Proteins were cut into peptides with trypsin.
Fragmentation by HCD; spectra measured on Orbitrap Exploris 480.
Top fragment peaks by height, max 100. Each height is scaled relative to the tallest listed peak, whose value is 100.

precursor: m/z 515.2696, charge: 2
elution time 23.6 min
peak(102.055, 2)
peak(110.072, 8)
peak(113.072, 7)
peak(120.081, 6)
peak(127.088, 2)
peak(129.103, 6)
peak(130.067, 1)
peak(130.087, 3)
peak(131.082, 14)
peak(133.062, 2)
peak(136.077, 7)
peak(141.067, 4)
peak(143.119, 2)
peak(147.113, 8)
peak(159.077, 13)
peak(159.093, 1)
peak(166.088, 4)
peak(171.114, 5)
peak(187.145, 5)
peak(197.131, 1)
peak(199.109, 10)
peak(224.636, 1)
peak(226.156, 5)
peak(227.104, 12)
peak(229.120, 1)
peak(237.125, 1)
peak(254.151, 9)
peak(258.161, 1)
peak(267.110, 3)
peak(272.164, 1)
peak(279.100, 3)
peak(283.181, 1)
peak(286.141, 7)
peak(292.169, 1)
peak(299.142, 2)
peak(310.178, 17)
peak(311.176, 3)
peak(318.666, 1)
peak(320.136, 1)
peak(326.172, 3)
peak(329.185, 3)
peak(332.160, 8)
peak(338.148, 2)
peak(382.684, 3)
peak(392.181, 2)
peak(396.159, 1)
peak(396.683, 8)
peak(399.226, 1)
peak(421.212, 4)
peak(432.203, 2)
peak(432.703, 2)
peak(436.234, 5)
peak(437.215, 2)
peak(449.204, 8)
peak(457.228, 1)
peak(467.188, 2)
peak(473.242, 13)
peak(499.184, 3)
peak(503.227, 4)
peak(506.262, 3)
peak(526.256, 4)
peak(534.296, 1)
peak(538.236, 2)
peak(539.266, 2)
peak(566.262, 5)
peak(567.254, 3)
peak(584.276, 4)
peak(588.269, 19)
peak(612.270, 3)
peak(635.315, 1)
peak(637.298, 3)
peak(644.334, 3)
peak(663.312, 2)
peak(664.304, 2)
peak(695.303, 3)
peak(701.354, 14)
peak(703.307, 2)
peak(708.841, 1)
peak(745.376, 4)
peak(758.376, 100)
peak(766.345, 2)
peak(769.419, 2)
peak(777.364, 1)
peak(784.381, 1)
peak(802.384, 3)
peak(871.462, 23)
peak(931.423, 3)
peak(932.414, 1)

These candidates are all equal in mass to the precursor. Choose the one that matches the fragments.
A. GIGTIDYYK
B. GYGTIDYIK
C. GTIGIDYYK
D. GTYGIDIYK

Choice C (GTIGIDYYK). Matched b and y ions by option: 8 for A, 1 for B, 11 for C and 5 for D.

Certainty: almost certain, 99%
Matched peaks: y1-H2O (129.103), y1-NH3 (130.087), a2 (131.082), immonium Y (136.077), b2-H2O (141.067), int IG-CO (143.119), y1 (147.113), b2 (159.077), int IG (171.114), int ID (229.120), b3-H2O (254.151), b3 (272.164), int DY (279.100), int GID (286.141), y2-H2O (292.169), y2 (310.178), b4-H2O (311.176), b4 (329.185), int IDY (392.181), int IGID (399.226), y7^2 (436.234), int GIDY (449.204), y3 (473.242), precursor-H2O^2 (506.262), y4 (588.269), y5 (701.354), y6 (758.376), y7 (871.462)